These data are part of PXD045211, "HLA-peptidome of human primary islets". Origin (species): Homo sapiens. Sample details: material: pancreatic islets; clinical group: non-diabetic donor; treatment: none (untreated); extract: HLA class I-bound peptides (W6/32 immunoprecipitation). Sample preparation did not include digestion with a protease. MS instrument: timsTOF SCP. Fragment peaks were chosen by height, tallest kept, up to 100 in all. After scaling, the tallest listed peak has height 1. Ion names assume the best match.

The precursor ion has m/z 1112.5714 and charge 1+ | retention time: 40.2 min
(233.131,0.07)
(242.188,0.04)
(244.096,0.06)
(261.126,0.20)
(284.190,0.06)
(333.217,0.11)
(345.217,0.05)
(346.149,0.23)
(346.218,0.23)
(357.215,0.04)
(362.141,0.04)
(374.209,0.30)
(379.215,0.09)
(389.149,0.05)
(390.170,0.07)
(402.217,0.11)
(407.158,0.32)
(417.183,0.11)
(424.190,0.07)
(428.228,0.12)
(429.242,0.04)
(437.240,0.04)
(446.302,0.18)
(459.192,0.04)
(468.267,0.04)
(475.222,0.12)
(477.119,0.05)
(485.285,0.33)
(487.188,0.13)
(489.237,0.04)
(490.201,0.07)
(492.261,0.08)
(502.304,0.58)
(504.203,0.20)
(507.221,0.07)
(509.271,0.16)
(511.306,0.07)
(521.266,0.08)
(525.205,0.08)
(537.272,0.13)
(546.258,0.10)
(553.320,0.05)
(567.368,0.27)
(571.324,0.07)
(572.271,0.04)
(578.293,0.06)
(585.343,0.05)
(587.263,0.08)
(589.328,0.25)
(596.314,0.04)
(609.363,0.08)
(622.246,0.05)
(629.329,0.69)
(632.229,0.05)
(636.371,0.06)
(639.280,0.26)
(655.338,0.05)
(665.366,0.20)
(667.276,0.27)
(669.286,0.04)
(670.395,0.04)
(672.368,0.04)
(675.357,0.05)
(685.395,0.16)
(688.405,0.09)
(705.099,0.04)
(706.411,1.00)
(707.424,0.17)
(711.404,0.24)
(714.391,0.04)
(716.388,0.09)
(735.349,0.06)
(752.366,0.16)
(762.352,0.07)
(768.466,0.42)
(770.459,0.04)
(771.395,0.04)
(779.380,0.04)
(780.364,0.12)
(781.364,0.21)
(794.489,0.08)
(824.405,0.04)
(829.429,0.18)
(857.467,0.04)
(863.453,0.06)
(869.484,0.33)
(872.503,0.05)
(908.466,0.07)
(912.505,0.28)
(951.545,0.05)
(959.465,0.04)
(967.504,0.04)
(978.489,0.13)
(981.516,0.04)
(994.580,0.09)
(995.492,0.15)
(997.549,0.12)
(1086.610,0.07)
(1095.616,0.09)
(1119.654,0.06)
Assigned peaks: 333.217 = y3 +KSV; 446.302 = y4 +L; 609.363 = y5 +Y; 706.411 = y6 +P; 869.484 = y7 +Y; 997.549 = y8 +Q; 244.096 = b2 +DQ; 407.158 = b3 +Y; 504.203 = b4 +P; 667.276 = b5 +Y; 780.364 = b6 +L; 908.466 = b7 +K; 995.492 = b8 +S; 688.405 = y6-H2O; 487.188 = b4-NH3; 762.352 = b6-H2O; 978.489 = b8-NH3; 639.280 = a5; 752.366 = a6; 967.504 = a8; 374.209 = int PYL; 424.190 = int YPY; 502.304 = int PYLK; 537.272 = int YPYL; 707.424 = y6 M+1
Possible peptides:
* DQYPYLKSV | confident, 99%
Elemental formula: C52H77N11O16; Matched intensity: 40%; Bonds covered: 8 of 8; From protein: Perilipin-2 (PLIN2, Q99541); Precursor neutral mass: 1111.564 Da; Order not fixed by the main ion series: none